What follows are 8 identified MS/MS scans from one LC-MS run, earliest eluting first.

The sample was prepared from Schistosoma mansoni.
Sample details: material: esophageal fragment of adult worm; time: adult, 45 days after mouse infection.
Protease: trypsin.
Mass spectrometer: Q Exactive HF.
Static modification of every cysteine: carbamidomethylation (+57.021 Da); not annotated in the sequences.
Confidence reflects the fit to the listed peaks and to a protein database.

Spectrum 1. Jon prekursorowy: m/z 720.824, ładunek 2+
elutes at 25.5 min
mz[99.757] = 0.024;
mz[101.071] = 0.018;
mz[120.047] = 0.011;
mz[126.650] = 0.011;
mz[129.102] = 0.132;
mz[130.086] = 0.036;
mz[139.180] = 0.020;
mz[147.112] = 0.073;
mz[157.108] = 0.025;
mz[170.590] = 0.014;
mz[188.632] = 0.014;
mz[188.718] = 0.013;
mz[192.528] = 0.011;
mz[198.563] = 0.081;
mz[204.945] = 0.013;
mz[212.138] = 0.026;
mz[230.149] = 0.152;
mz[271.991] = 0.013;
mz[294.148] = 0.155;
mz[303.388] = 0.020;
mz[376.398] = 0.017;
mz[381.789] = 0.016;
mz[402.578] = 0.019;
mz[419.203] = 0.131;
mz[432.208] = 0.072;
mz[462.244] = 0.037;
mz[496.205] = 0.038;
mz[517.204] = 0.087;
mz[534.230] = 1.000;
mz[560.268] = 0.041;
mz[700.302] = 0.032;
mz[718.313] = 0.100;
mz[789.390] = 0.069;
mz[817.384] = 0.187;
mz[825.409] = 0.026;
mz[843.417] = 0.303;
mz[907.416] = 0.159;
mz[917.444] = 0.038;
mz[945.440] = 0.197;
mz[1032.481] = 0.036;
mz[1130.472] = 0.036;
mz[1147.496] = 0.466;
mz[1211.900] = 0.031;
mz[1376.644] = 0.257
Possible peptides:
- RFDDPSVQSDM[Oxidation]K - firm, 99%
Fragment assignments: 147.112 = y1 | 294.148 = y2 | 496.205 = y4 | 907.416 = y8 | 419.203 = b3 | 534.230 = b4 | 718.313 = b6 | 817.384 = b7 | 945.440 = b8 | 1032.481 = b9 | 1147.496 = b10 | 129.102 = y1-H2O | 130.086 = y1-NH3 | 230.149 = y2-CH4SO | 432.208 = y4-CH4SO | 560.268 = y5-CH4SO | 843.417 = y8-CH4SO | 517.204 = b4-NH3 | 700.302 = b6-H2O | 1130.472 = b10-NH3 | 789.390 = a7 | 917.444 = a8 | 101.071 = Imm-Q

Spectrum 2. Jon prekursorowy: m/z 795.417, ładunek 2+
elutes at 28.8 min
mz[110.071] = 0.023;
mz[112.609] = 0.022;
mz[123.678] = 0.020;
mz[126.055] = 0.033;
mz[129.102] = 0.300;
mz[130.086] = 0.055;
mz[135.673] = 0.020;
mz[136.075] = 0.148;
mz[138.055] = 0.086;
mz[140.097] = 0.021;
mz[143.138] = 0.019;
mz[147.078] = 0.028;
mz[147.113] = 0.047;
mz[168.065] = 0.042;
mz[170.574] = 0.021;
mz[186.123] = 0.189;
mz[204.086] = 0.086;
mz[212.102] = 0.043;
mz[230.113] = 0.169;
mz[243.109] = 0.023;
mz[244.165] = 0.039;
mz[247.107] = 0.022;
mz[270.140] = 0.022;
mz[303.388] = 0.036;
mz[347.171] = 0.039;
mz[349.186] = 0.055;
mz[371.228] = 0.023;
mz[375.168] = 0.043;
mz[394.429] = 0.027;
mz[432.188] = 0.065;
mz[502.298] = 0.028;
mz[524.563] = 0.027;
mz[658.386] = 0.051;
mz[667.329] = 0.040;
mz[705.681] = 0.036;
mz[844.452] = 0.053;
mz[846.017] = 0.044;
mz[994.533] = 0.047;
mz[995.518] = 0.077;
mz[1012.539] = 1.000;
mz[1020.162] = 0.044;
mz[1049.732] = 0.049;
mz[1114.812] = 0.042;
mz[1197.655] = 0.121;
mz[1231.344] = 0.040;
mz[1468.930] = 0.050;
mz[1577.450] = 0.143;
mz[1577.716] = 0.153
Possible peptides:
- GATYGKPAGEGVNQLK - good, 90%
Fragment assignments: 147.113 = y1 | 502.298 = y4 | 658.386 = y6 | 844.452 = y8 | 1012.539 = y10 | 1197.655 = y12 | 230.113 = b3 | 129.102 = y1-H2O | 130.086 = y1-NH3 | 371.228 = y3-NH3 | 994.533 = y10-H2O | 995.518 = y10-NH3 | 212.102 = b3-H2O | 375.168 = b4-H2O | 432.188 = b5-H2O | 186.123 = int. GK | 243.109 = int. NQ | 349.186 = int. YGK | 136.075 = Imm-Y

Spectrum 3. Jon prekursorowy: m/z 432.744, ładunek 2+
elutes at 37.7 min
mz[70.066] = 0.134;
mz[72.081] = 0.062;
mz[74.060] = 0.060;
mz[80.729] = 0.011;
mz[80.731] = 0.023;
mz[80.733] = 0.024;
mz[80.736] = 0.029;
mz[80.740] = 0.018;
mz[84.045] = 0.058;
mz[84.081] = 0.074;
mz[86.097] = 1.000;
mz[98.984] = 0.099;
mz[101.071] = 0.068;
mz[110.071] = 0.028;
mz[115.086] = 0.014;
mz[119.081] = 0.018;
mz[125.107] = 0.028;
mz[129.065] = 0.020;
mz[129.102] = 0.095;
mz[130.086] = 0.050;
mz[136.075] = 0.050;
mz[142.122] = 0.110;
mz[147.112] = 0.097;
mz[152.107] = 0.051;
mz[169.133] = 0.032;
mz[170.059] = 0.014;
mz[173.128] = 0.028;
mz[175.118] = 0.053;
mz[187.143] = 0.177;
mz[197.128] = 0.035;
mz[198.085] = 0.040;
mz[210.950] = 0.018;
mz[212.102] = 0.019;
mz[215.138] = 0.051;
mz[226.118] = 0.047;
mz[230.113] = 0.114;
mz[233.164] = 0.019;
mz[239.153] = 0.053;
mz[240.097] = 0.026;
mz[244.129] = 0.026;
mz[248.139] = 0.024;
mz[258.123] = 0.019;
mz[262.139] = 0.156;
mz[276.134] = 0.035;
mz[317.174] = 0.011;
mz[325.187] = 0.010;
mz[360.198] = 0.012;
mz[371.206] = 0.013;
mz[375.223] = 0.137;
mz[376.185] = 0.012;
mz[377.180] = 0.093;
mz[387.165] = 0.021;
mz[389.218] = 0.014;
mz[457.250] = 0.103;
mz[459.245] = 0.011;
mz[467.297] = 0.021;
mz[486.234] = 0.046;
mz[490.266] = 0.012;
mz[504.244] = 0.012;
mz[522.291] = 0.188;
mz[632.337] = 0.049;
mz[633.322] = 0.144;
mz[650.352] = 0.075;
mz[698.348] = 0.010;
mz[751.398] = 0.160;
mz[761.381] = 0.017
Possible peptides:
- LTQFLDK - firm, 99%
Fragment assignments: 147.112 = y1 | 262.139 = y2 | 375.223 = y3 | 522.291 = y4 | 650.352 = y5 | 751.398 = y6 | 215.138 = b2 | 490.266 = b4 | 129.102 = y1-H2O | 130.086 = y1-NH3 | 244.129 = y2-H2O | 632.337 = y5-H2O | 633.322 = y5-NH3 | 197.128 = b2-H2O | 325.187 = b3-H2O | 187.143 = a2 | 212.102 = int. TQ-H2O | 230.113 = int. TQ | 248.139 = int. QF-CO | 276.134 = int. QF | 376.185 = int. FLD | 377.180 = int. TQF | 389.218 = int. QFL | 504.244 = int. QFLD | 74.060 = Imm-T | 84.045 = Imm-Q-NH3 | 84.081 = Imm-K-NH3 | 86.097 = Imm-L/I | 101.071 = Imm-Q

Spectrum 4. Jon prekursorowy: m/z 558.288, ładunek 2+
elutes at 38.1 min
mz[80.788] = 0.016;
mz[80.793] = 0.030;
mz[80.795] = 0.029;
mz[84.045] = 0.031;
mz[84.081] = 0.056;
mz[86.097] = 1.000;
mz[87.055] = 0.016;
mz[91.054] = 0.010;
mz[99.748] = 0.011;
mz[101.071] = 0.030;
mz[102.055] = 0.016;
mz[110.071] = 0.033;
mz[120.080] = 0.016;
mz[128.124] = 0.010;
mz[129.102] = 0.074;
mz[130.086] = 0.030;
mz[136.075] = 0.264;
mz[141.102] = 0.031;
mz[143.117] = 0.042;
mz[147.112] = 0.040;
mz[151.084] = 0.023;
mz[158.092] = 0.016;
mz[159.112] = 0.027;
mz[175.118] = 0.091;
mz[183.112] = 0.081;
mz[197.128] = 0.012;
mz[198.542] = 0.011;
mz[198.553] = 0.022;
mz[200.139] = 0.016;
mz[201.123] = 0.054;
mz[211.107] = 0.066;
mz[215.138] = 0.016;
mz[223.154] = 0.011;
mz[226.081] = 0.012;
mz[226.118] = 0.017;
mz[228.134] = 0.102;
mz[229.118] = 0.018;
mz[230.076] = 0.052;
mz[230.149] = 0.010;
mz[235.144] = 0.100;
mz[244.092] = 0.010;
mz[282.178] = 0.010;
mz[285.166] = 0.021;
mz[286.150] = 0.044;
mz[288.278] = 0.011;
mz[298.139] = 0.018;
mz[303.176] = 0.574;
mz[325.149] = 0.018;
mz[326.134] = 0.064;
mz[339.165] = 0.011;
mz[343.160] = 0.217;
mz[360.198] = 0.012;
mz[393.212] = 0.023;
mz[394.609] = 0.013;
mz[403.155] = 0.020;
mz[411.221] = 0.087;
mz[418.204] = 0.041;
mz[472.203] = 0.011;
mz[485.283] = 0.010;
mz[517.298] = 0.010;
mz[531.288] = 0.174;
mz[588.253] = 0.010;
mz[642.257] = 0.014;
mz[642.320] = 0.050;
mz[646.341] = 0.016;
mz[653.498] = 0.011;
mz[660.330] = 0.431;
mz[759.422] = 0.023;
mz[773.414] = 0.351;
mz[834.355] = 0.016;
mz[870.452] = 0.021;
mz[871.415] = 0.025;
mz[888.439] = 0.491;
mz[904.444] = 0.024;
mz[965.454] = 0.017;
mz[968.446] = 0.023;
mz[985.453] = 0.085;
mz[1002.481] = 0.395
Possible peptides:
- INDLELDQR - firm, 99%
Fragment assignments: 175.118 = y1 | 303.176 = y2 | 418.204 = y3 | 531.288 = y4 | 660.330 = y5 | 773.414 = y6 | 888.439 = y7 | 1002.481 = y8 | 228.134 = b2 | 343.160 = b3 | 158.092 = y1-NH3 | 285.166 = y2-H2O | 286.150 = y2-NH3 | 642.320 = y5-H2O | 871.415 = y7-NH3 | 985.453 = y8-NH3 | 211.107 = b2-NH3 | 325.149 = b3-H2O | 326.134 = b3-NH3 | 200.139 = a2 | 201.123 = int. DL-CO | 229.118 = int. DL | 230.076 = int. ND | 244.092 = int. DQ | 472.203 = int. NDLE | 84.045 = Imm-E-H2O | 86.097 = Imm-L/I | 87.055 = Imm-N | 101.071 = Imm-Q | 102.055 = Imm-E

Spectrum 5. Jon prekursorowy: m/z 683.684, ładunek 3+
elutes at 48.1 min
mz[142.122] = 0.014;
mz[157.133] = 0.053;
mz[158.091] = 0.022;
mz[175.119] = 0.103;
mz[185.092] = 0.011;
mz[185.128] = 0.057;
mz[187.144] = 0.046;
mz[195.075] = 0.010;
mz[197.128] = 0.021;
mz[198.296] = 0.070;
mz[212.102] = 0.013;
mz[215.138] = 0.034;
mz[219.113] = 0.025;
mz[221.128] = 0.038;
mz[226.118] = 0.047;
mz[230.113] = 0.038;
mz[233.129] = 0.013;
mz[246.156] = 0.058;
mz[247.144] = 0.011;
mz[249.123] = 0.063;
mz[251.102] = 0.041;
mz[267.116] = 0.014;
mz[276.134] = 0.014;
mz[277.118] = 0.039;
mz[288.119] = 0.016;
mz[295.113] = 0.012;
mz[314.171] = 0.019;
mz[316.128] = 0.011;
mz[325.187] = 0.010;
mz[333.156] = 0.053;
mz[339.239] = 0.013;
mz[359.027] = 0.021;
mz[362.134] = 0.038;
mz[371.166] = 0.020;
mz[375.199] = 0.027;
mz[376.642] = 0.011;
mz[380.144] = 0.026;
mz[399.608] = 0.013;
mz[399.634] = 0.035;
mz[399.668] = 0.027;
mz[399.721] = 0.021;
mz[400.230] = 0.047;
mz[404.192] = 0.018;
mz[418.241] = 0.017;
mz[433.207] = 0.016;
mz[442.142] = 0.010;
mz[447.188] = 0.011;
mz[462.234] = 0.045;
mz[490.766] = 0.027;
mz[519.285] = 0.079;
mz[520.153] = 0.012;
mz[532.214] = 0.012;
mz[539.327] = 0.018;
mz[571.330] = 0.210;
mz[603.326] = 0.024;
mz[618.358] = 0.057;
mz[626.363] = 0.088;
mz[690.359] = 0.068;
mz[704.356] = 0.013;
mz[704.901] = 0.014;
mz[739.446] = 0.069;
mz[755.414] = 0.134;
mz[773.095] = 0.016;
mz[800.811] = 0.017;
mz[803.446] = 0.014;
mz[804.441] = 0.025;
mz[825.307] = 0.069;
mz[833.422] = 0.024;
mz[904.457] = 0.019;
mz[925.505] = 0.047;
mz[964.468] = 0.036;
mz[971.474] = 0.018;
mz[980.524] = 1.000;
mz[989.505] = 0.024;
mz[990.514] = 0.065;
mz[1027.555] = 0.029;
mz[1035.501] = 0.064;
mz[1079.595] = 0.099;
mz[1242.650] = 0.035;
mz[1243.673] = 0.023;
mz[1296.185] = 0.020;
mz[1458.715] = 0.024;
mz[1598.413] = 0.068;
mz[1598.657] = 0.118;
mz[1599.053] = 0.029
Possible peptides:
- ITQTFESYVPQHVTSGVR - firm, 99%
Fragment assignments: 175.119 = y1 | 418.241 = y4 | 519.285 = y5 | 618.358 = y6 | 755.414 = y7 | 980.524 = y9 | 490.766 = y9++ | 1079.595 = y10 | 1242.650 = y11 | 1458.715 = y13 | 215.138 = b2 | 158.091 = y1-NH3 | 400.230 = y4-H2O | 197.128 = b2-H2O | 325.187 = b3-H2O | 187.144 = a2 | 212.102 = int. TQ-H2O | 221.128 = int. TF-CO | 226.118 = int. PQ | 230.113 = int. TQ | 249.123 = int. TF | 251.102 = int. SY | 277.118 = int. FE | 362.134 = int. ESY-H2O | 380.144 = int. ESY
Probably co-isolated: GAFTGEISPAM[Oxidation]IR [z=2] - 276.134 = b3 | 603.326 = y5 | 690.359 = y6 | 803.446 = y7 | 989.505 = y9

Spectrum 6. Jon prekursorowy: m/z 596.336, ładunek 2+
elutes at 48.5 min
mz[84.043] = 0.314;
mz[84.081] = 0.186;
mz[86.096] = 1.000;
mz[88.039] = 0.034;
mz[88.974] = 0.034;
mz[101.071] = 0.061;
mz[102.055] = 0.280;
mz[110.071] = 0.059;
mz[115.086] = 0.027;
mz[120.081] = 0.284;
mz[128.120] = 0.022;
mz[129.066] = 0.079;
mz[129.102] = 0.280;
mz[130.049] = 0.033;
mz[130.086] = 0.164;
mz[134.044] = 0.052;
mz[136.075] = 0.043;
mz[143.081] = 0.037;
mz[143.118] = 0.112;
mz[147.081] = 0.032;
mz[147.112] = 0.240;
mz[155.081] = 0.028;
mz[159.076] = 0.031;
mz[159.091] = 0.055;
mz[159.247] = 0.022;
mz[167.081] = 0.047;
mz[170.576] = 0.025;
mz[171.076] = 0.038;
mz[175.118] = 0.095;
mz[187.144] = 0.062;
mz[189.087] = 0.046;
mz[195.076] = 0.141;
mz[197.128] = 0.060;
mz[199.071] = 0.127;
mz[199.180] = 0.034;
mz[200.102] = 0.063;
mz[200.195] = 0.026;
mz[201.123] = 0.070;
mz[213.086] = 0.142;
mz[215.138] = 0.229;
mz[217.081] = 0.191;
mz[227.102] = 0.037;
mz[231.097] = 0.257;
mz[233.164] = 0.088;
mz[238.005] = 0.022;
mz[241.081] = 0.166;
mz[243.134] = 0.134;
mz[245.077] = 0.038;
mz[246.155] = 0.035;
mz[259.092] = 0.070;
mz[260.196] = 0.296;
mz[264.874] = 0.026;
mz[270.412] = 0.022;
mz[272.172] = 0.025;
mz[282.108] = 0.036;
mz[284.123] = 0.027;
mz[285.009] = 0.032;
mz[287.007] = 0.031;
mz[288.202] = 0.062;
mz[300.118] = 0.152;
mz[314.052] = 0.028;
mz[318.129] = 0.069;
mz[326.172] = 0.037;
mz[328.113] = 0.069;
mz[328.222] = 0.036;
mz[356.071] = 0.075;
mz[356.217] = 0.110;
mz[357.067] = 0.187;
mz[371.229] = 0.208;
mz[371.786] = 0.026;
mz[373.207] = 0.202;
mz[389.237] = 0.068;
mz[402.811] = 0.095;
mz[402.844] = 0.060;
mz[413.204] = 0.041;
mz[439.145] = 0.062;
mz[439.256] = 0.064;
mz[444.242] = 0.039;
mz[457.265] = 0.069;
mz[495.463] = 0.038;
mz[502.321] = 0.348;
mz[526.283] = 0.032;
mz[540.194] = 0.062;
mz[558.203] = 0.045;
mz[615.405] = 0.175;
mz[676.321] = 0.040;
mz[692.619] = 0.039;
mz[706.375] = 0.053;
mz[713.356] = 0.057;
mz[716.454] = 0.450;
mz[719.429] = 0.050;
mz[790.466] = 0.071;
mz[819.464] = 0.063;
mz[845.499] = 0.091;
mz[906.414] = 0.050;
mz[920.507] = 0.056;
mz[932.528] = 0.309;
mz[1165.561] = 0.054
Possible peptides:
- TGITLVYAPEK - firm, 99%
Fragment assignments: 147.112 = y1 | 444.242 = y4 | 706.375 = y6 | 920.507 = y8 | 159.076 = b2 | 373.207 = b4 | 819.464 = b8 | 129.102 = y1-H2O | 130.086 = y1-NH3 | 84.043 = Imm-E-H2O | 84.081 = Imm-K-NH3 | 86.096 = Imm-L/I | 102.055 = Imm-E | 136.075 = Imm-Y
Probably co-isolated: EESETILELK [z=2] - 259.092 = b2 | 260.196 = y2 | 389.237 = y3 | 502.321 = y4 | 615.405 = y5 | 716.454 = y6 | 845.499 = y7 | 932.528 = y8

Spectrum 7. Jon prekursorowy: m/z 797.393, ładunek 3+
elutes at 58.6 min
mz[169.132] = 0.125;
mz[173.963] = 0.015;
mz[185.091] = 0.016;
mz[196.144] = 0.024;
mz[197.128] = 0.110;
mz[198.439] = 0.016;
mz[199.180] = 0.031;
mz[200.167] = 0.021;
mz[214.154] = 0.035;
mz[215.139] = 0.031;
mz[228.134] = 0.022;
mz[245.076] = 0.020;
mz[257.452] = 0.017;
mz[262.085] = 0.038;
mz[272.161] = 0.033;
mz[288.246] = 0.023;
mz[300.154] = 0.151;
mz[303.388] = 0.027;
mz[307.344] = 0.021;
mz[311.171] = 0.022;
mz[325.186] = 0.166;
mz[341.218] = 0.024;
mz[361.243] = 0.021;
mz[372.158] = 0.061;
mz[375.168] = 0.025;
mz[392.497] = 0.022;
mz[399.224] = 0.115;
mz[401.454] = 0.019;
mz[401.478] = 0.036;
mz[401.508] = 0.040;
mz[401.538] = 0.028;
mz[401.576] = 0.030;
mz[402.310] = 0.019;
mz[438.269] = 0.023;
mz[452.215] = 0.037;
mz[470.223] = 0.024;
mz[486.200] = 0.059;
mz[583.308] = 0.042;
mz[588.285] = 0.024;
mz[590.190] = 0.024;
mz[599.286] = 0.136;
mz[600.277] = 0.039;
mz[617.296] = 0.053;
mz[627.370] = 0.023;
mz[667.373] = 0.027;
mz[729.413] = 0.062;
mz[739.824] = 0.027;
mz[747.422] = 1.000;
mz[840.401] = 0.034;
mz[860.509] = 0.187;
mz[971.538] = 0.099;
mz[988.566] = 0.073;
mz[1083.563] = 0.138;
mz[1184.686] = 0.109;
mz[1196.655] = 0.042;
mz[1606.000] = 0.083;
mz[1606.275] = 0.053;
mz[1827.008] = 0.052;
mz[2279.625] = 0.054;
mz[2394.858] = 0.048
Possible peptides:
- EIM[Oxidation]NLDTEDEPVQIPSTTTLK - good, 90%
Fragment assignments: 361.243 = y3 | 747.422 = y7 | 860.509 = y8 | 988.566 = y9 | 1184.686 = y11 | 617.296 = b5 | 729.413 = y7-H2O | 971.538 = y9-NH3 | 372.158 = b3-H2O | 486.200 = b4-H2O | 599.286 = b5-H2O | 215.139 = a2 | 169.132 = int. PV-CO | 185.091 = int. PS | 197.128 = int. PV | 228.134 = int. NL | 245.076 = int. ED | 262.085 = int. M[Oxidation]N | 325.186 = int. PVQ | 341.218 = int. VQI | 375.168 = int. IM[Oxidation]N | 399.224 = int. IPST | 438.269 = int. PVQI

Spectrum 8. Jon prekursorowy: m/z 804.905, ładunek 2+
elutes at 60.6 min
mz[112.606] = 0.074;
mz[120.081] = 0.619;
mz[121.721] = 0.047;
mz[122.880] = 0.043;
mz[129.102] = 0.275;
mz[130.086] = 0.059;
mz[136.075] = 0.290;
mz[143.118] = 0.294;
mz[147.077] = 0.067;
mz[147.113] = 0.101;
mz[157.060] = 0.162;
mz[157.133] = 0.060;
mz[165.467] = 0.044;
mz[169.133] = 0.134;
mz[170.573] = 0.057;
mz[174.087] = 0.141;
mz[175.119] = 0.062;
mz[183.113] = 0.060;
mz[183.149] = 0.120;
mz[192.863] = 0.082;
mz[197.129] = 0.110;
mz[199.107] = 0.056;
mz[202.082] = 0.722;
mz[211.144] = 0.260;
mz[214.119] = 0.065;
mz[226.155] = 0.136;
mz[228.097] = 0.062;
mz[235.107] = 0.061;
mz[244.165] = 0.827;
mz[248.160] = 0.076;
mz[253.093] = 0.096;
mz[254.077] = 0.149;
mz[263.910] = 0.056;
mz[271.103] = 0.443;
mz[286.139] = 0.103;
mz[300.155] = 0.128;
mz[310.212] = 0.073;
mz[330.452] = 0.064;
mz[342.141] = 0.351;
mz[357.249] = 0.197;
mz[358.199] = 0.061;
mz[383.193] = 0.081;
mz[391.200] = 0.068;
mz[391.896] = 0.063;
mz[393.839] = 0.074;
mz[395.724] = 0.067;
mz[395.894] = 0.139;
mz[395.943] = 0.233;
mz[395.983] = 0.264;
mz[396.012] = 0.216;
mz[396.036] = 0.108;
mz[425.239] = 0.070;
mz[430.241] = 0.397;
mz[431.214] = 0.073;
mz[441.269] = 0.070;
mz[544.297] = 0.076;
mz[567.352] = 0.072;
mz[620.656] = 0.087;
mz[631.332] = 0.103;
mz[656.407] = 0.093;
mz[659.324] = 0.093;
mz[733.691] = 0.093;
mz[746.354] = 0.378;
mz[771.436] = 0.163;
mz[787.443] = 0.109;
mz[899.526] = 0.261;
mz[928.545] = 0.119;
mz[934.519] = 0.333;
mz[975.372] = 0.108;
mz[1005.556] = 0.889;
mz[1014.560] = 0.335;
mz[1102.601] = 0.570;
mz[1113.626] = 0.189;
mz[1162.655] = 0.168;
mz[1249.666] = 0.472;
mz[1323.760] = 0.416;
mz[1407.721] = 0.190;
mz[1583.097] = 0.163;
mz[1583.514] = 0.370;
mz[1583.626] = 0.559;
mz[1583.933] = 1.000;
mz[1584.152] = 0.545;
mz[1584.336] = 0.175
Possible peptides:
- NSSAFSSTELLDIPK - firm, 99%
Fragment assignments: 147.113 = y1 | 244.165 = y2 | 357.249 = y3 | 928.545 = y8 | 1102.601 = y10 | 1249.666 = y11 | 1407.721 = y13 | 202.082 = b2 | 129.102 = y1-H2O | 130.086 = y1-NH3 | 226.155 = y2-H2O | 567.352 = y5-H2O | 271.103 = b3-H2O | 342.141 = b4-H2O | 174.087 = a2 | 431.214 = int. STEL | 120.081 = Imm-F
Probably co-isolated: DGLPLVDKDLIPASR [z=2] - 175.119 = y1 | 286.139 = b3 | 383.193 = b4 | 430.241 = y4 | 656.407 = y6 | 771.436 = y7 | 899.526 = y8 | 1014.560 = y9 | 1113.626 = y10 | 1323.760 = y12